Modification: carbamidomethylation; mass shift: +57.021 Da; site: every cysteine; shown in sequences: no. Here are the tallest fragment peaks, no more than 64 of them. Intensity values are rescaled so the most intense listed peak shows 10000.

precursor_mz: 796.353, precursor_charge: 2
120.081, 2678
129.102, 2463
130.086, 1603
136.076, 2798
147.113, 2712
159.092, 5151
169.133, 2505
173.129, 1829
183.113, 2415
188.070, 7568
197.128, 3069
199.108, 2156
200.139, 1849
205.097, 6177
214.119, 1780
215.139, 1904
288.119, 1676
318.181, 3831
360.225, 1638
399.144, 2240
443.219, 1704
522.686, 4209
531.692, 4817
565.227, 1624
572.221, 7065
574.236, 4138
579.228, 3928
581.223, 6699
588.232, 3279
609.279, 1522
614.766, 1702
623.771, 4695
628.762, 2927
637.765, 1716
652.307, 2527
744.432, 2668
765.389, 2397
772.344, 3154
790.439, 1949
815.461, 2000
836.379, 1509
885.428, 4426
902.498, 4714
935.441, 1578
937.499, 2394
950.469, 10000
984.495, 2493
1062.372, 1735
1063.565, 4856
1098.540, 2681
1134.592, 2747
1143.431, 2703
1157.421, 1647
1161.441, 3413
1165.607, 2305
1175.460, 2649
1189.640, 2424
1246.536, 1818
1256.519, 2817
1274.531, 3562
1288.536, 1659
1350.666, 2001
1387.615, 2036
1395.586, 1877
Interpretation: VPTFCDHCGSLLW
Assignment confidence: 70%
Identified fragments:
imm(F) 120.081
imm(W) 159.092
a2 169.133
b2 197.128
y1 205.097
y2 318.181
y9-H2O++ 565.227
b10-H2O++ 572.221
y9++ 574.236
b10++ 581.223
b11-H2O++ 628.762
b11++ 637.765
b10-H2O 1143.431
b10 1161.441
a11 1246.536
b11-H2O 1256.519
b11 1274.531
b12 1387.615
y11 1395.586

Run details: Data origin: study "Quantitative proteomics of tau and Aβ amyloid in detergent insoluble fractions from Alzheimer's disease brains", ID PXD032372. In terms of species, the sample is from Homo sapiens. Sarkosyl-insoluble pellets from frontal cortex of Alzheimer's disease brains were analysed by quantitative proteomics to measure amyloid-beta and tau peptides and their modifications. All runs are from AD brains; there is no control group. Conditions of this sample: material: frontal cortex; clinical group: Alzheimer's disease. Digestion of the proteins employed trypsin. Precursors were fragmented using HCD; instrument: Orbitrap Eclipse.